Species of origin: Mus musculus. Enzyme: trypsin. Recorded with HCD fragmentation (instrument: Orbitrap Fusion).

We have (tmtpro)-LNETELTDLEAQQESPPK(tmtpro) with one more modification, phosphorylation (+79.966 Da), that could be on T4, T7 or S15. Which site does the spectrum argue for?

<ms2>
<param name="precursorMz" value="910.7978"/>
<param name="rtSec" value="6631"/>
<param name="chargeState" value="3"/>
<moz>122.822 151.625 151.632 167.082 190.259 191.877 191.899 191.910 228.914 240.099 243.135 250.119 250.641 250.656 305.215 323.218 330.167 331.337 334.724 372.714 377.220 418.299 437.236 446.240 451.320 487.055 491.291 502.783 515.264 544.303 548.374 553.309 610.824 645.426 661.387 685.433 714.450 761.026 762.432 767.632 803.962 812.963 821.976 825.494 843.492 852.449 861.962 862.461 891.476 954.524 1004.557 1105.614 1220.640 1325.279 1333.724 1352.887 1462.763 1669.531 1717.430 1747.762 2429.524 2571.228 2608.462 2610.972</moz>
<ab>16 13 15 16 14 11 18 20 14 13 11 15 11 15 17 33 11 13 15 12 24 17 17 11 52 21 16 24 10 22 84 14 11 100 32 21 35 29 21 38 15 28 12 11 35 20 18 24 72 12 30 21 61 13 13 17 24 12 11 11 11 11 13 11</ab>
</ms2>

S15 carries the modification: (tmtpro)-LNETELTDLEAQQES(ph)PPK(tmtpro). With the modification on S15 there is a fit to b7 at 1105.614, b8 at 1220.640 and b10 at 1462.763; with it on T7 there is not. Judged by b5 at 891.476, b6 at 1004.557 and b8 at 1220.640, the fit is to S15 and not to T4.

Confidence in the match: secure, 99%
Marked peaks: 243.135 [EL internal] | 305.215 [cleaved tag] | 323.218 [y3^2+] | 330.167 [LTD internal] | 418.299 [b1] | 451.320 [y1] | 548.374 [y2] | 645.426 [y3] | 661.387 [b3] | 714.450 [y4-H3PO4] | 762.432 [b4] | 843.492 [y5-H3PO4] | 891.476 [b5] | 1004.557 [b6] | 1105.614 [b7] | 1220.640 [b8] | 1333.724 [b9] | 1462.763 [b10]